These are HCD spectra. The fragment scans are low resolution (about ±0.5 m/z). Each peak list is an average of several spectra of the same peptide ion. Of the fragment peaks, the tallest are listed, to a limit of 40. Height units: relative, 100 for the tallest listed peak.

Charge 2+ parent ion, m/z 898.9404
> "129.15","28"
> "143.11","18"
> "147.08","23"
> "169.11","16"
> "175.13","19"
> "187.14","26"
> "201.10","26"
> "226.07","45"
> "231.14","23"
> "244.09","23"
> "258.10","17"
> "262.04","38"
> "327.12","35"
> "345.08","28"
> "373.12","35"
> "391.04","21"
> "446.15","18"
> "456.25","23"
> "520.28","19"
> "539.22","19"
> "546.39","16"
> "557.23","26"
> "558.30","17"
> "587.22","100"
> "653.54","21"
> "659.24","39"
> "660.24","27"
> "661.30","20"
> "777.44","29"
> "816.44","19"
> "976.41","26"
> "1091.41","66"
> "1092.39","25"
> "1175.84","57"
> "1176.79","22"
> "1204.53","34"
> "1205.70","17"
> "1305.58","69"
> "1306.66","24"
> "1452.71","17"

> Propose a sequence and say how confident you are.
GSVTFTIDC(+57.02)TKPVEDK (99%)

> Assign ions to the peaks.
147.08	y1
262.04	y2
391.04	y3
587.22	y5
816.44	y7
976.41	y8
1091.41	y9
546.39	y9++
1204.53	y10
1305.58	y11
653.54	y11++
1452.71	y12
777.44	y13++
244.09	b3
345.08	b4
373.12	y3-H2O
226.07	b3-H2O
327.12	b4-H2O
1092.39	y9 isotope
1205.70	y10 isotope
1306.66	y11 isotope